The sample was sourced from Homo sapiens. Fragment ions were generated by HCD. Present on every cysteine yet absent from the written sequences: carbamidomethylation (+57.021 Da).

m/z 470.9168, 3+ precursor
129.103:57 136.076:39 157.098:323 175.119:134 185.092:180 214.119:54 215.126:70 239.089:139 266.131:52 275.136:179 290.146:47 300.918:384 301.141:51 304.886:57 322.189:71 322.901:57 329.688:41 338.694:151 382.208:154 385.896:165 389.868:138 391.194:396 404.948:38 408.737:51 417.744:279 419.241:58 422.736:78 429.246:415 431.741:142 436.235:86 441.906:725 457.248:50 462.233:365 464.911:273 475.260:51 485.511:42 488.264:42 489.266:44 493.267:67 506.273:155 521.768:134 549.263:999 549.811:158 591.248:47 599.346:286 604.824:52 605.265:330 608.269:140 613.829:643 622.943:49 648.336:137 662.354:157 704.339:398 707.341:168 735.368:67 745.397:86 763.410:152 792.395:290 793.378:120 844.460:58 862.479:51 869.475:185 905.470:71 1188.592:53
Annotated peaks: [(175.119, "y1 +R"), (290.146, "y2 +D"), (391.194, "y3 +T"), (462.233, "y4 +A"), (549.263, "y5 +S"), (275.136, "y5^2"), (648.336, "y6 +V"), (735.368, "y7 +S"), (905.470, "y9 +IG"), (521.768, "y10^2 +H"), (613.829, "y12^2 +AL"), (662.354, "y13^2 +P"), (441.906, "y13^3"), (185.092, "b2 +SP"), (506.273, "b5 +ALH"), (338.694, "b7^2 +IG"), (763.410, "b8 +S"), (382.208, "b8^2"), (862.479, "b9 +V"), (431.741, "b9^2"), (475.260, "b10^2 +S"), (266.131, "y5-H2O^2"), (604.824, "y12-H2O^2"), (488.264, "b5-H2O"), (329.688, "b7-H2O^2"), (745.397, "b8-H2O"), (844.460, "b9-H2O"), (422.736, "b9-H2O^2"), (157.098, "a2"), (464.911, "precursor-H2O^3"), (322.189, "internal ALH"), (419.241, "internal PALH")]
Shortlist:
1) SPALHIGSVSATDR (confident)
Monoisotopic mass: 1409.7263 Da
Explained intensity: 58%
Backbone bonds with an ion: 11 of 13